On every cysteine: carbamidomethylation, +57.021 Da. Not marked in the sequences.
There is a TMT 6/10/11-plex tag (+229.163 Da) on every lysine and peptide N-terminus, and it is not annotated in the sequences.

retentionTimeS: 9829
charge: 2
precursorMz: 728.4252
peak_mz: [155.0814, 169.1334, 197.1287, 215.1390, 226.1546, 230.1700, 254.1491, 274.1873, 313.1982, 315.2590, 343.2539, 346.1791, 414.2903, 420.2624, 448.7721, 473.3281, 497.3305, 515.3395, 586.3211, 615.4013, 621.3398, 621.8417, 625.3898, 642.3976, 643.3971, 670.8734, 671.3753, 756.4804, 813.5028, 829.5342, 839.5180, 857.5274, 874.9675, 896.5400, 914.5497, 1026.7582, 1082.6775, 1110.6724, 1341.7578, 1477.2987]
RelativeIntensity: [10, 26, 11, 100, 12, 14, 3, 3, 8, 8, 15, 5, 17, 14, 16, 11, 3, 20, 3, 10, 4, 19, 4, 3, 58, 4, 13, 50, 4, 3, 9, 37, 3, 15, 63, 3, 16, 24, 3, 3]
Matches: {"LATQLTGPVMPV": "very high, 99%"}
Theoretical neutral mass: 1454.8370 Da | Precursor mass error: -0.8 ppm | Cleavages seen: 9 of 11 | Source protein: Large ribosomal subunit protein eL13 (RPL13, P26373) | Protein positions: 146-157 | Organism: Homo sapiens | Residues whose order the peaks leave open: P8-V9, P11-V12
Ion assignments:
int(GP): 155.0814
y2-H2O: 197.1287
y2: 215.1390
whole tag: 230.1700
int(GPV): 254.1491
a1: 315.2590
b1: 343.2539
y3: 346.1791
b2: 414.2903
b3-H2O: 497.3305
b3: 515.3395
a4: 615.4013
b4-H2O: 625.3898
b4: 643.3971
b5: 756.4804
a6: 829.5342
b6-H2O: 839.5180
b6: 857.5274
b7-H2O: 896.5400
b7: 914.5497
a9: 1082.6775
b9: 1110.6724

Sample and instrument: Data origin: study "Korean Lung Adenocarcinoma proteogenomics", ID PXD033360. The sample was prepared from Homo sapiens. Sample conditions: material: lung tissue; clinical group: never-smoker lung adenocarcinoma without EGFR or ALK alteration; extract: tryptic peptides, high-pH reversed-phase fraction, global proteome; fraction: 12. The protein sample was treated with trypsin for digestion. The spectra come from Q Exactive, and fragmentation was by HCD.